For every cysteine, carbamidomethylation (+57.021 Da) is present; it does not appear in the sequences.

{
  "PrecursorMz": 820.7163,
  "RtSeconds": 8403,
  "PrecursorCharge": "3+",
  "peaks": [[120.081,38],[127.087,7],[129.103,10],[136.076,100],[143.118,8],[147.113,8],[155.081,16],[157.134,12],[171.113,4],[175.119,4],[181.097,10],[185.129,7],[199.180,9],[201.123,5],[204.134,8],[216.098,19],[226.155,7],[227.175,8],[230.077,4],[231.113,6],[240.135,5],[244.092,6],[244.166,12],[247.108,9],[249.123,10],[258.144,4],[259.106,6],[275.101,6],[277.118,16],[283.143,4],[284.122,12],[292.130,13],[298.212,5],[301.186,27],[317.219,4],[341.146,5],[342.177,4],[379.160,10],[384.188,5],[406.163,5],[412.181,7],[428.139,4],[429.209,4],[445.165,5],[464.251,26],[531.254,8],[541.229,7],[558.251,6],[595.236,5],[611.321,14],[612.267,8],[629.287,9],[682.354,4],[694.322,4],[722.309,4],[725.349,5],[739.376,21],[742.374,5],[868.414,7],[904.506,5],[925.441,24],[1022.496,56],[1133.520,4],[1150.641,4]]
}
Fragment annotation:
m/z 120.081: imm. F
m/z 127.087: PG-CO internal
m/z 129.103: y1-H2O
m/z 136.076: imm. Y
m/z 147.113: y1
m/z 155.081: PG internal
m/z 157.134: a2
m/z 185.129: b2
m/z 226.155: y2-H2O
m/z 230.077: DN internal
m/z 244.092: GEG internal
m/z 244.166: y2
m/z 249.123: EF-CO internal
m/z 259.106: EF-H2O internal
m/z 277.118: EF internal
m/z 284.122: PGE internal
m/z 292.130: YQ internal
m/z 301.186: y3
m/z 341.146: PGEG internal
m/z 342.177: NNI internal
m/z 406.163: EFE internal
m/z 412.181: QPGE internal
m/z 445.165: TDNN internal
m/z 464.251: y4
m/z 611.321: y5
m/z 612.267: b6-NH3
m/z 629.287: b6
m/z 682.354: y6
m/z 725.349: b7-NH3
m/z 739.376: y7
m/z 742.374: b7
m/z 868.414: y8
m/z 925.441: y9
m/z 1022.496: y10
m/z 1133.520: y11-NH3
Rank 1: ALTDNNIEFEYQPGEGAFYGPK, 99%
Monoisotopic mass: 2459.1281 Da
Precursor error: -0.4 ppm
Bonds covered: 13 of 21
Source protein: Threonine--tRNA ligase (thrS, B4ETK6)
Position in protein: 444-465
Protein's organism: Proteus mirabilis
Precursor neutral mass: 2459.127 Da
Residues whose order the peaks leave open: A1-L2, T3-N6, E8-Q12

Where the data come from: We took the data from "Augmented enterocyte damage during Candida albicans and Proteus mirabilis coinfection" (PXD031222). Organisms in this study: Candida albicans and Proteus mirabilis HI4320. Sample details: strain: HI4320; medium: KBM cell culture medium; treatment: none (unconditioned medium); time: 5 h. Enzyme: trypsin. Acquired on Q Exactive HF.